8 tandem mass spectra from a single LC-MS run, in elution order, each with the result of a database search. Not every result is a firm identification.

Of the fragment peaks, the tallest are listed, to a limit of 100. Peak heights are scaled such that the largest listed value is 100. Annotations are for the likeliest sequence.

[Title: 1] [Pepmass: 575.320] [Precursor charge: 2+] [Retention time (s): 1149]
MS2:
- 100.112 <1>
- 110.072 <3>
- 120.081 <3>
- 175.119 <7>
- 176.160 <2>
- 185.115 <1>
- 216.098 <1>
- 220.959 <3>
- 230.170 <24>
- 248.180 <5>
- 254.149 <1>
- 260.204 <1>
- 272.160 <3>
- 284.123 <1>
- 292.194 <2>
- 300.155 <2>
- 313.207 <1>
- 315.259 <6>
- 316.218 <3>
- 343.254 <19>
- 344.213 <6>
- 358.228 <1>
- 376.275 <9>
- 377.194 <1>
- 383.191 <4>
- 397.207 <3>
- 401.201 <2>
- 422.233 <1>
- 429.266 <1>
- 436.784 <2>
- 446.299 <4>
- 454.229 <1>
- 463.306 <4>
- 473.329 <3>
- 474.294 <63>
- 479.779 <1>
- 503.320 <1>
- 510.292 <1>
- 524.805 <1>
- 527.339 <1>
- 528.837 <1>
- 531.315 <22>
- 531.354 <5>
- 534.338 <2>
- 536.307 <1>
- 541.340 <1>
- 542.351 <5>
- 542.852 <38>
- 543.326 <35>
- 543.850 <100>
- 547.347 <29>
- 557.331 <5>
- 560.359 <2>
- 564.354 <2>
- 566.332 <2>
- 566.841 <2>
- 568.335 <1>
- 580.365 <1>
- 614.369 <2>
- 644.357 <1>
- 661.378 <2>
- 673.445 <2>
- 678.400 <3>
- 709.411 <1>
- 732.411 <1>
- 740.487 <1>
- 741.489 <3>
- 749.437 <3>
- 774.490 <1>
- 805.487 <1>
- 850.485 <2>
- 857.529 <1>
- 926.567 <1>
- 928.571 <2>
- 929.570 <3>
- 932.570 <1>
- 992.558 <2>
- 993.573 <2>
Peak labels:
376.275,y1 +K[+229.1629]
463.306,y2 +S
564.354,y3 +T
678.400,y4 +N
749.437,y5 +A
850.485,y6 +T
300.155,b3 +[+42.0106]-SGL
401.201,b4 +T
661.378,y4-NH3
732.411,y5-NH3
383.191,b4-H2O
454.229,b5-H2O
272.160,a3
230.170,intact tag
Candidates, best first:
1. [+42.0106]-SGLTANTSK[+229.1629] - 90%
Modifications: acetylation on the N-terminus and a TMT 6/10/11-plex tag on K9 | Elemental formula: C45[13C]4H85N12[15N]O18 | Monoisotopic mass: 1148.6240 Da

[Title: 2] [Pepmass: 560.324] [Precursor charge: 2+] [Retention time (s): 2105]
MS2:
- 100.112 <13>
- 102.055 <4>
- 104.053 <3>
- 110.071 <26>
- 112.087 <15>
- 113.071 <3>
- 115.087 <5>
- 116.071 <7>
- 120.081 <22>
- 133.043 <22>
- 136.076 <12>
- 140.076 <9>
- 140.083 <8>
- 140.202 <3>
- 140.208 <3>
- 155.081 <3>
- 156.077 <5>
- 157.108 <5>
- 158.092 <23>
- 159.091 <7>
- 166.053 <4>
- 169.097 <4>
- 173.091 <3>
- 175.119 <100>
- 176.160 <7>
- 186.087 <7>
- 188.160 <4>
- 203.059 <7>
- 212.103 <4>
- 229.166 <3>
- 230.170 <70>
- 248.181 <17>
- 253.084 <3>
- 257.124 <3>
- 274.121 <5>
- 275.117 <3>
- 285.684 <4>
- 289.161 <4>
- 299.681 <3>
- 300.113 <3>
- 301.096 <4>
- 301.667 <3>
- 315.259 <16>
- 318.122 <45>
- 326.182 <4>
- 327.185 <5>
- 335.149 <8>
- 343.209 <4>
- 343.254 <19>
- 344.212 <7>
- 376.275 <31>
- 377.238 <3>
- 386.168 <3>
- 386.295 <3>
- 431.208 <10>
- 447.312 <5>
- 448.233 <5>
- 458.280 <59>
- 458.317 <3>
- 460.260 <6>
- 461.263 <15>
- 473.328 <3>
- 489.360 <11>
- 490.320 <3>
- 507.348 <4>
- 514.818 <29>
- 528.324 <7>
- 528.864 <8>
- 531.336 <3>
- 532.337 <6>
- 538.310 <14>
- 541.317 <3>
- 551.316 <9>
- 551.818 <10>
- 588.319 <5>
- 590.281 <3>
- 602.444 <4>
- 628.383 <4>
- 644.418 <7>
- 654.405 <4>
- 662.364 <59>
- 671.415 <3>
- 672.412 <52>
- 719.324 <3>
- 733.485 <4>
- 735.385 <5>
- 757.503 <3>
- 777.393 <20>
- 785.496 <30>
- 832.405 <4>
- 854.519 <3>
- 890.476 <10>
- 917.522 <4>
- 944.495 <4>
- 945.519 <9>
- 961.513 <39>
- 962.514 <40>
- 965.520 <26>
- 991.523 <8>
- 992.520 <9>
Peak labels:
175.119,y1 +R
335.149,y2 +C[+57.0215]
448.233,y3 +I
662.364,y5 +TI
777.393,y6 +D
343.254,b1 +[+229.1629]-L
458.280,b2 +D
672.412,b4 +TI
785.496,b5 +I
945.519,b6 +C[+57.0215]
157.108,y1-H2O
158.092,y1-NH3
318.122,y2-NH3
431.208,y3-NH3
541.317,b3-H2O
654.405,b4-H2O
315.259,a1
531.336,a3
644.418,a4
757.503,a5
551.316,p-H2O 2+
274.121,int. IC[+57.0215]
112.087,imm R-NH3
133.043,imm C(cam)
230.170,intact tag
551.818,p-H2O 2+ isotope
Candidates, best first:
1. [+229.1629]-LDTIIC[+57.0215]R - 50%

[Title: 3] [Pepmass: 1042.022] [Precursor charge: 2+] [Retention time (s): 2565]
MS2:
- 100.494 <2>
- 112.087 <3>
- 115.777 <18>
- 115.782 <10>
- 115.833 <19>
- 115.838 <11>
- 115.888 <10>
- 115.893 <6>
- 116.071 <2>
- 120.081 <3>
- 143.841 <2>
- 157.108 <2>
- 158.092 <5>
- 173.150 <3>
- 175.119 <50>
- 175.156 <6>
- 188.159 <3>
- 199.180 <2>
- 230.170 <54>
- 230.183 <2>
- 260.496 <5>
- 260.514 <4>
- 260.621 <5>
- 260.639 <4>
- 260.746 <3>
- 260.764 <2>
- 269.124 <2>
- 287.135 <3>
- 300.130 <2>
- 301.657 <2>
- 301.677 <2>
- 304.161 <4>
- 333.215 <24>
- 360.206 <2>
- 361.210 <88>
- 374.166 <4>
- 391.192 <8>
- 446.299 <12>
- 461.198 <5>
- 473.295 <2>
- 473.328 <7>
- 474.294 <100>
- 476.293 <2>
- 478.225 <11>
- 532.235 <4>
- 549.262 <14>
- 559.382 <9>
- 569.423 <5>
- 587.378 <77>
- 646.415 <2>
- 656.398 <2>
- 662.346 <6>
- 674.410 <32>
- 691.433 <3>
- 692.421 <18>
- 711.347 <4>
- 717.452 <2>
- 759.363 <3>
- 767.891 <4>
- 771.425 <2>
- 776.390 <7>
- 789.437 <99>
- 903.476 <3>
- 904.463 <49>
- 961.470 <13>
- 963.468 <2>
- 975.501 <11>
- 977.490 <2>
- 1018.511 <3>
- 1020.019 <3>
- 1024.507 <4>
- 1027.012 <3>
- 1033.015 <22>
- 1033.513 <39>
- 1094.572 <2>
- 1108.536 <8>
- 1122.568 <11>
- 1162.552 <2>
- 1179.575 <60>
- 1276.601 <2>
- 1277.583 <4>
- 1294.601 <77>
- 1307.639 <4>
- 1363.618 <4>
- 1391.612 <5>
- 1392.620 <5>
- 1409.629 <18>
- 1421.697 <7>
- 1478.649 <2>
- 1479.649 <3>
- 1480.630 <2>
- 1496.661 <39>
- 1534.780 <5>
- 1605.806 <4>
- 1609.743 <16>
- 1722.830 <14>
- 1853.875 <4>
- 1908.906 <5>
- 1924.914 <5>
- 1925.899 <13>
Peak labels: no assignments
Candidates, best first: unknown

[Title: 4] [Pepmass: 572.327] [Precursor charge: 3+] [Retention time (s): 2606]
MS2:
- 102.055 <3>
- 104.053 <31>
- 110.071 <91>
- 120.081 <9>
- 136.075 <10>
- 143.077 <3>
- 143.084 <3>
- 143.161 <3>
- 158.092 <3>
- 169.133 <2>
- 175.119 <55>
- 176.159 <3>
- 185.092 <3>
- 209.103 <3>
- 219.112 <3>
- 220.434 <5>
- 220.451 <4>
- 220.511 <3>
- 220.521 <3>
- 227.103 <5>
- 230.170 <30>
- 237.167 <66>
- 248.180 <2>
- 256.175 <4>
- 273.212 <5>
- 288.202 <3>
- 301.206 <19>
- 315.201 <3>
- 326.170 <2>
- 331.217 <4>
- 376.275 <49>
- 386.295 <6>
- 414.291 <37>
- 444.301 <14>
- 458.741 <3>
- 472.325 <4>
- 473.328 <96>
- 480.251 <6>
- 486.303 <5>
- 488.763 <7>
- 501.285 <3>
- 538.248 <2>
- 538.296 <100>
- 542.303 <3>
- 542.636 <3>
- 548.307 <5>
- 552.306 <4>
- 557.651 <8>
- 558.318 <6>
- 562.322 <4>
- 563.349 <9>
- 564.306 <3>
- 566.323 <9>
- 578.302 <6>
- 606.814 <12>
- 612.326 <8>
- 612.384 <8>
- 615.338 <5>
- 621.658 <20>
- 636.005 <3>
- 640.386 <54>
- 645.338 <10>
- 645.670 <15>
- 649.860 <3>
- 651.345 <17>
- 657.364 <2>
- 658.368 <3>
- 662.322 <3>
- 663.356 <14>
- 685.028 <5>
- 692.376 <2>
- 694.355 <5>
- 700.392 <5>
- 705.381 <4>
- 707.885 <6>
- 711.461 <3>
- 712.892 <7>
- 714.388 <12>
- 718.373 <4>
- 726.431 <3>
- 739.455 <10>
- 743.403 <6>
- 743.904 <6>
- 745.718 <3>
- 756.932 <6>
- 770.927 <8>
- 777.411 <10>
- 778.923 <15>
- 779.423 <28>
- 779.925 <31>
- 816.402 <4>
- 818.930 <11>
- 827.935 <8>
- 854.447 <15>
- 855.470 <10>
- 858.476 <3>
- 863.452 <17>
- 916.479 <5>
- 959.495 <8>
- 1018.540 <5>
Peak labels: no assignments
Candidates, best first: none found

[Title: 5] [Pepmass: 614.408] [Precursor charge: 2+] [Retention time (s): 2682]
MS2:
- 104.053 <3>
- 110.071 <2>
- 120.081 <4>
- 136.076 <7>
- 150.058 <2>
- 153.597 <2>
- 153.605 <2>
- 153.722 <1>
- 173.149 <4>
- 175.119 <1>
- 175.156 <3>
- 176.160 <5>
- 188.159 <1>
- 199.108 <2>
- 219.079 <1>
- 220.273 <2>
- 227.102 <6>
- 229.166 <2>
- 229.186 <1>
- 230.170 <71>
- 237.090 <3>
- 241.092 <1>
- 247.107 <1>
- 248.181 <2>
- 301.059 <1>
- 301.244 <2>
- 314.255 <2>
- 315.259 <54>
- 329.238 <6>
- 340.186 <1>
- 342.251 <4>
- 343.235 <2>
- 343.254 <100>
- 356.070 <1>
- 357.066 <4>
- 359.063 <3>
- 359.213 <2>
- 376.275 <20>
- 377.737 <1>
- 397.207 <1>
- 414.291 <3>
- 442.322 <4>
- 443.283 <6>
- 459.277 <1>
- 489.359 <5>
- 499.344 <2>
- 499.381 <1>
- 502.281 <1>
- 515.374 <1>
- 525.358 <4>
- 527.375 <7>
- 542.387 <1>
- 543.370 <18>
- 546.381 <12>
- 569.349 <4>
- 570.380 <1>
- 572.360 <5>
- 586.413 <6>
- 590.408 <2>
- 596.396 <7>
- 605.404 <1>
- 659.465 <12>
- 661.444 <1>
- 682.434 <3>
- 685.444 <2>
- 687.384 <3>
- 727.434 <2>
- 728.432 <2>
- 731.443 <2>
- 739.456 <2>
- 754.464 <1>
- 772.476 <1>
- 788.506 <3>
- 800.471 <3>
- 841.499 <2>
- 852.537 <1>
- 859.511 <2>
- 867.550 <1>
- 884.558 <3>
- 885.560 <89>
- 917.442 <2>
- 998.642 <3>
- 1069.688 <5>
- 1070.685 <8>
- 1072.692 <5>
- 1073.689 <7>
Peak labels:
376.275,y1 +K[+229.1629]
489.359,y2 +L
546.381,y3 +G
659.465,y4 +L
788.506,y5 +E
885.560,y6 +P
443.283,y6 2+
343.254,b1 +[+229.1629]-I
569.349,b3 +PE
682.434,b4 +L
739.456,b5 +G
852.537,b6 +L
867.550,y6-H2O
315.259,a1
605.404,p-H2O 2+
199.108,int. PE-CO
227.102,int. PE
340.186,int. PEL
397.207,int. PELG
230.170,intact tag
Candidates, best first:
1. [+229.1629]-IPELGLK[+229.1629] - 90%
Modifications: a TMT 6/10/11-plex tag on the N-terminus and a TMT 6/10/11-plex tag on K7 | Elemental formula: C52[13C]8H104N10[15N]2O14 | Monoisotopic mass: 1226.8004 Da

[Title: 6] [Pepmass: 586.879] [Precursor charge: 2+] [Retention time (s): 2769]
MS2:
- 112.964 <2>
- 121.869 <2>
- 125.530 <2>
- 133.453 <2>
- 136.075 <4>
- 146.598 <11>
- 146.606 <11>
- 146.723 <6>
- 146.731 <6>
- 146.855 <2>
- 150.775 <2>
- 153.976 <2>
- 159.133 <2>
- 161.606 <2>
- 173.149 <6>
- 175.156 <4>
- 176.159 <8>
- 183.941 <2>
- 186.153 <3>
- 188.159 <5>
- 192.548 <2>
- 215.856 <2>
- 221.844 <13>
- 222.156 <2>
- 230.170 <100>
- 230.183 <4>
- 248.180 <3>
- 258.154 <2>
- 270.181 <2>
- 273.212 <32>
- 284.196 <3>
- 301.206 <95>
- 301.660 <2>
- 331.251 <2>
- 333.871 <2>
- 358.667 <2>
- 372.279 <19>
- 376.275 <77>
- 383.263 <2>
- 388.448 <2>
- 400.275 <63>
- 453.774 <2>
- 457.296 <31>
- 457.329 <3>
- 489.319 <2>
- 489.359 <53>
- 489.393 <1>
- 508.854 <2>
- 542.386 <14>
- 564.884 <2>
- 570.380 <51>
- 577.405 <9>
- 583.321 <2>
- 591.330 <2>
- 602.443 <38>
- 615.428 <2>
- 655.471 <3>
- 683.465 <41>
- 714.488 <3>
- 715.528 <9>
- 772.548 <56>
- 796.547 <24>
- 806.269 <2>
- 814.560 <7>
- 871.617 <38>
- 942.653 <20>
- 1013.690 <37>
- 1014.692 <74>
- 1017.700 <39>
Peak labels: no assignments
Candidates, best first: none found

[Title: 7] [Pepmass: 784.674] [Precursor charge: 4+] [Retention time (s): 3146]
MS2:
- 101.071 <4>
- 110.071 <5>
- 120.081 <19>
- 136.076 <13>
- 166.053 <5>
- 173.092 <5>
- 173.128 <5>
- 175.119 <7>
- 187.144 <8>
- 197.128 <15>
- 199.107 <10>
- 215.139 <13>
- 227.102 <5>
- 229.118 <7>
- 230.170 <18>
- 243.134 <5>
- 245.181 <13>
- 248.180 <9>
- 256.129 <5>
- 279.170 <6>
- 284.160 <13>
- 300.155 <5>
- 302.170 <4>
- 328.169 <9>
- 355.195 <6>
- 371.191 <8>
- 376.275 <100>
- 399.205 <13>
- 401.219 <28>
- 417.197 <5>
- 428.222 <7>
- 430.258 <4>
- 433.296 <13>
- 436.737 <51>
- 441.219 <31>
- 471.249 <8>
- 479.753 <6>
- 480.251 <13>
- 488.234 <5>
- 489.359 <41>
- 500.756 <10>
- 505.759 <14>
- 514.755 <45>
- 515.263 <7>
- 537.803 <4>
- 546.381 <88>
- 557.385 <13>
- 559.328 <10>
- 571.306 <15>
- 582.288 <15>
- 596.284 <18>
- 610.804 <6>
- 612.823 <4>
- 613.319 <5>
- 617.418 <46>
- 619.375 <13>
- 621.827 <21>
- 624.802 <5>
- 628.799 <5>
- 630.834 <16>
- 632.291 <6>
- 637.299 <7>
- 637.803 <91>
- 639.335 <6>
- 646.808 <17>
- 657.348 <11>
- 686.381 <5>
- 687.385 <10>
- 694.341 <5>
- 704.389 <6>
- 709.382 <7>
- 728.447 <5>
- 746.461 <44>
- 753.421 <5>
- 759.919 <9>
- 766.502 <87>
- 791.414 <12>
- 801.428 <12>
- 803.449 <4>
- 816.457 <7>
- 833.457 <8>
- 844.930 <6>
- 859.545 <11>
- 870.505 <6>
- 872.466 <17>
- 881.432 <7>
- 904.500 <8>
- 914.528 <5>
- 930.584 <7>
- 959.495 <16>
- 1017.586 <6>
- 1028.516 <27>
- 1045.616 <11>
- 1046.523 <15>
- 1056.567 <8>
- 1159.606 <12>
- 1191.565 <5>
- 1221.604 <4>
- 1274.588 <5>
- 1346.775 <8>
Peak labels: no assignments
Candidates, best first: no peptide assigned

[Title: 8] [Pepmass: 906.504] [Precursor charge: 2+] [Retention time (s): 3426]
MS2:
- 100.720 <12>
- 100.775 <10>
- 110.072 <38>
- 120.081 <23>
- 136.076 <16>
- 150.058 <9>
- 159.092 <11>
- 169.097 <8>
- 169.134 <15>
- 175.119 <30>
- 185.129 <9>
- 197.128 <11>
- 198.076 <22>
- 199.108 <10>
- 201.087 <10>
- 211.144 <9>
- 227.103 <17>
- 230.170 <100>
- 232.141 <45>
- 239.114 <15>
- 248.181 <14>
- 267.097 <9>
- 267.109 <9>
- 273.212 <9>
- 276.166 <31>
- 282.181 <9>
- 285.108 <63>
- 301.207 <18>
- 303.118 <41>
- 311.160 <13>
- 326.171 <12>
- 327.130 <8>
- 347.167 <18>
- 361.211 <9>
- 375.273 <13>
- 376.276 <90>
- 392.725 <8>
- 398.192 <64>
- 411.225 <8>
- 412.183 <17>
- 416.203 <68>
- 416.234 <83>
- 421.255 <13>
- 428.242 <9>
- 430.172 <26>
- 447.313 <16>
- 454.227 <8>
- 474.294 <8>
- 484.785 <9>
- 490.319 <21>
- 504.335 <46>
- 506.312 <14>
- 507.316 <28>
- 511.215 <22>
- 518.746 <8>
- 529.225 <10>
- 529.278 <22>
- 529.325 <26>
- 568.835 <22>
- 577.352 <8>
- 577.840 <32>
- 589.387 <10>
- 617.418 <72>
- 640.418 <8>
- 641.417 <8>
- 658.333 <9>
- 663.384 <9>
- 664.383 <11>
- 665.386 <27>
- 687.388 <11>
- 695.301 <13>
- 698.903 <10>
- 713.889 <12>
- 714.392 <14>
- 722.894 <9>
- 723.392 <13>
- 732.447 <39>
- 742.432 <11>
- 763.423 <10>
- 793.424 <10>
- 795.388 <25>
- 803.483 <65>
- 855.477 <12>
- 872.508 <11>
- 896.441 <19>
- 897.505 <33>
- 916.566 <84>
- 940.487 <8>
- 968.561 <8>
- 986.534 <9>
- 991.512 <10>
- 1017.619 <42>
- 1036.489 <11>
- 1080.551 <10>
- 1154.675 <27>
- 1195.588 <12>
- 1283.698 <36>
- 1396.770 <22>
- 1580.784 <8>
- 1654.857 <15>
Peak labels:
175.119,y1 +R
421.255,y3 +FV
793.424,y7
940.487,y8 +F
1396.770,y12
301.207,b1 +[+229.1629]-A
416.234,b2 +D
872.508,b6
273.212,a1
120.081,imm F
230.170,intact tag
Candidates, best first:
1. [+229.1629]-ADLPFVFSGVEFVR - 80%

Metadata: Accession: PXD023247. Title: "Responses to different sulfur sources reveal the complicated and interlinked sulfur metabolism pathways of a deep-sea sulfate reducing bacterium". Sample from Oceanidesulfovibrio marinus. Conditions of this sample: run type: fraction series; strain: CS1; material: cells. Proteins were digested with trypsin. Fragmentation: HCD; instrument: Q Exactive Plus.